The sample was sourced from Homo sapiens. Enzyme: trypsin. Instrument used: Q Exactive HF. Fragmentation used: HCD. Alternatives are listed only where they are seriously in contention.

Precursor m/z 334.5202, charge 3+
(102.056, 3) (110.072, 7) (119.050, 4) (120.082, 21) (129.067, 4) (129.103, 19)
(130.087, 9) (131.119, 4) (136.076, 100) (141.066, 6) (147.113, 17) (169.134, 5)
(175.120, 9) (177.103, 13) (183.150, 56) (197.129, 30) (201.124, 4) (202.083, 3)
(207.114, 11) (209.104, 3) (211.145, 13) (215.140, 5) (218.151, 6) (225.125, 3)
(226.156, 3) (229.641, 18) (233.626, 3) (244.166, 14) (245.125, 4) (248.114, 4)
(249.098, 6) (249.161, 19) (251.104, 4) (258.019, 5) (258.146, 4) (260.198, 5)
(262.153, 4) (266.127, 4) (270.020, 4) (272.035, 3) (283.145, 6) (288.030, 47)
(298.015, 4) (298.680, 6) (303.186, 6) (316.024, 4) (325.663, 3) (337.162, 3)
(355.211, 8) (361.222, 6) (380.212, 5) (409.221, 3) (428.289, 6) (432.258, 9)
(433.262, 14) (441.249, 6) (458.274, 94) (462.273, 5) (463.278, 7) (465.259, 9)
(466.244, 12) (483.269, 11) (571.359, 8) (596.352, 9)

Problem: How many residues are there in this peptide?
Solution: Residue count: 8.

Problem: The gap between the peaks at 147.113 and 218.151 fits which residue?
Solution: A gap of 71.038 fits alanine (A), residue mass 71.037.

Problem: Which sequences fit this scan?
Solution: ELYIQHAK
How sure: very strong, 99%

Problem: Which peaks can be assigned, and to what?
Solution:
mz,ion
102.056,a1
110.072,immonium H
129.103,y1-H2O
130.087,y1-NH3
136.076,immonium Y
147.113,y1
201.124,y2-NH3
215.140,a2
218.151,y2
225.125,b2-H2O
233.626,y4-NH3^2+
298.680,y5^2+
337.162,internal QHA
355.211,y3
380.212,y6^2+
465.259,y4-H2O
466.244,y4-NH3
483.269,y4
596.352,y5

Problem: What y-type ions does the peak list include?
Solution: y1, y2, y3, y4, y5 and y6.

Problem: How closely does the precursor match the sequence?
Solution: Referenced to the computed m/z of 334.5187, the error is +4.6 ppm.